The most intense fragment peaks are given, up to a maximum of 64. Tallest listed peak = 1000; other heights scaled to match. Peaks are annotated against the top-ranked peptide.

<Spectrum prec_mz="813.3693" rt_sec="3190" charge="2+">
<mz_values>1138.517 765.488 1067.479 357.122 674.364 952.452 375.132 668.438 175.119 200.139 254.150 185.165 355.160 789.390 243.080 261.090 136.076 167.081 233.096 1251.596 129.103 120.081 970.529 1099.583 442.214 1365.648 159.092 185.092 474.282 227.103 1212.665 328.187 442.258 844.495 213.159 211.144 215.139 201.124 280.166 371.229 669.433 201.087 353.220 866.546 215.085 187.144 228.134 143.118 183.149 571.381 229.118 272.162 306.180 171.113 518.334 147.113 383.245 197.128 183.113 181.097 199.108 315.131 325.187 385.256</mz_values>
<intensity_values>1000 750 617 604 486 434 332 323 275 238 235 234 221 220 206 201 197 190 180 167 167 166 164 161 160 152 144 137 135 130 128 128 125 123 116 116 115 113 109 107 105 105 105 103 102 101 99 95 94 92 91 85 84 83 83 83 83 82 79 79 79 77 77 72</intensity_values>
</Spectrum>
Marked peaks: 175.119 (y1 +R) | 474.282 (y3 +LW) | 674.364 (y5 +AE) | 789.390 (y6 +D) | 952.452 (y7 +Y) | 1067.479 (y8 +D) | 1138.517 (y9 +A) | 1251.596 (y10 +I) | 1365.648 (y11 +N) | 261.090 (b2 +EM) | 375.132 (b3 +N) | 243.080 (b2-H2O) | 357.122 (b3-H2O) | 233.096 (a2) | 200.139 (NI-CO internal) | 201.087 (AE internal) | 228.134 (NI internal) | 136.076 (immonium Y) | 159.092 (immonium W)
Suggested sequence: EMNIADYDAELWR, high, 99%
Modified residues: none
Elemental formula: C71H104N18O24S
Calculated monoisotopic mass: 1624.7192 Da
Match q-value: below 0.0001
Order taken from the database: E1-M2, A9-E10, L11-W12

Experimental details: The peptides result from digestion with trypsin. The spectra come from Q Exactive HF, and fragmentation was by HCD.